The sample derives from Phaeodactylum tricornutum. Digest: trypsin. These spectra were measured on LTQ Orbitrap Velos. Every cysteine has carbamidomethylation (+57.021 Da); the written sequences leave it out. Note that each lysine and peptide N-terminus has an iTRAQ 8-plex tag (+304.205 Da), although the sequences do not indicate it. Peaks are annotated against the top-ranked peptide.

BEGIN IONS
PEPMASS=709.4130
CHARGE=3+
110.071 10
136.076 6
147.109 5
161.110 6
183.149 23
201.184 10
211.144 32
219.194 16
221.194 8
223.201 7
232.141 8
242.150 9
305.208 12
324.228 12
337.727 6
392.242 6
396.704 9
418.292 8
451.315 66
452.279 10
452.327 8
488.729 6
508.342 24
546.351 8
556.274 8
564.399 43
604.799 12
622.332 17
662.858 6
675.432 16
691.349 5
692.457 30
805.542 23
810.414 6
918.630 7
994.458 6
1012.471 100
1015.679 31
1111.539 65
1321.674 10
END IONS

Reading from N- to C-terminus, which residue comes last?
Lysine, symbol K.

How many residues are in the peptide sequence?
Number of residues: 14.

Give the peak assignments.
y1 = 451.315; y2 = 564.399; y3 = 692.457; y4 = 805.542; y5 = 918.630; y6 = 1015.679; y6++ = 508.342; b1 = 392.242; b3 = 622.332; b5 = 810.414; b7 = 1012.471; b8 = 1111.539; b10 = 1321.674; y3-NH3 = 675.432; b4-H2O = 691.349; b7-H2O = 994.458; int(PL-CO) = 183.149; int(PL) = 211.144; int(LQ) = 242.150; int(PLL) = 324.228

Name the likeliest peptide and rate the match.
STESTSDVPLLQIK
How sure: 99%

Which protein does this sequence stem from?
Uncharacterized protein (PTTT1_LOCUS32895, A0A8J9X8U2), residues 34 to 47.

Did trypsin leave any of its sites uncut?
None were missed.